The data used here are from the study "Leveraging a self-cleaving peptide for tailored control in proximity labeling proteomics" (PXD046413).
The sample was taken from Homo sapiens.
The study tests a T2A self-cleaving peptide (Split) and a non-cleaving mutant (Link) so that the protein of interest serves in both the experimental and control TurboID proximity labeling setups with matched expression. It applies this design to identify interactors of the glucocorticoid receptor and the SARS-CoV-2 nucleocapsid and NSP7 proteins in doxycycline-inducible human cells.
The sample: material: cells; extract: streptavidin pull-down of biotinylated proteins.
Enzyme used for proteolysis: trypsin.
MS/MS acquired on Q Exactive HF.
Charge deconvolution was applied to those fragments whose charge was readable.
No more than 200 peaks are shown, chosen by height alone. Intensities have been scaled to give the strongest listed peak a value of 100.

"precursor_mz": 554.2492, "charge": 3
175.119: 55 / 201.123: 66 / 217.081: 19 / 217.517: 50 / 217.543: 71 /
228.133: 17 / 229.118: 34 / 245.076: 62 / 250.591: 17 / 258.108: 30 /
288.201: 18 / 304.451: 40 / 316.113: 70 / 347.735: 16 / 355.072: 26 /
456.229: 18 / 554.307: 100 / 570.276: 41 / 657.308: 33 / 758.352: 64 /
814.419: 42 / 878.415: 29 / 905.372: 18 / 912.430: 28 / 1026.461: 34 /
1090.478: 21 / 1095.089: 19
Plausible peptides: {"AADEALNAM(+15.99)TSNGSHR": "99%"}
Modified residues: oxidation on M9
Formula: C64H105N23O27S
Explained intensity: 37%
Backbone bonds with an ion: 8 of 15
Source protein: Stromal interaction molecule 1 (STIM1, Q13586)
Position in protein: 543-558
Neutral mass: 1659.726 Da
Order not fixed by the main ion series: A1-D3, E4-L6, N7-A8, G13-H15
Fragment assignments:
- 175.119: y1
- 456.229: y4
- 570.276: y5
- 657.308: y6
- 758.352: y7
- 905.372: y8
- 1090.478: y10
- 258.108: b3
- 912.430: y9-CH4SO
- 316.113: ADE internal